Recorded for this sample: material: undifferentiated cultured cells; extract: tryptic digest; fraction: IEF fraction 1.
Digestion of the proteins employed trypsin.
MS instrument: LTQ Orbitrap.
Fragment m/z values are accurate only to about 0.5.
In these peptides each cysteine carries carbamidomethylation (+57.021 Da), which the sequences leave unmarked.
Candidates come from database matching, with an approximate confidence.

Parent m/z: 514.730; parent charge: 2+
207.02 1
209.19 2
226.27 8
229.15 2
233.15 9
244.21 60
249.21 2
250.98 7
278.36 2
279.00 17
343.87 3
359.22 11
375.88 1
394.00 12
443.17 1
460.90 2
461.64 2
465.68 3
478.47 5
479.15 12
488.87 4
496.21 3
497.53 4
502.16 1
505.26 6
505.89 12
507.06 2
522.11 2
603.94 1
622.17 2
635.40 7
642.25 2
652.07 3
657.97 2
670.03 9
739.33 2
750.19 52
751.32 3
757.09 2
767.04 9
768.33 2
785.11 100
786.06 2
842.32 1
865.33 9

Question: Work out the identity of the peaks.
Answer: 244.21 = y2, 359.22 = y3, 635.40 = y5, 750.19 = y6, 865.33 = y7, 279.00 = b2, 394.00 = b3, 670.03 = b5, 785.11 = b6, 505.26 = y4-NH3, 652.07 = b5-H2O, 767.04 = b6-H2O, 250.98 = a2, 479.15 = a4, 642.25 = a5, 505.89 = parent-H2O^2, 751.32 = y6 13C, 786.06 = b6 13C

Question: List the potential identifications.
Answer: YDDLYDPK
Confidence: very high, 99%
Also possible: none

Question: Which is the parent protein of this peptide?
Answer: Cytochrome b-c1 complex subunit 7 (LOC_Os03g59220, Q84M34), residues 39 to 46.

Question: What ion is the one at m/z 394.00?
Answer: The peak at m/z 394.00 is assigned to b3, which represents the first 3 residues (YDD), charge 1+.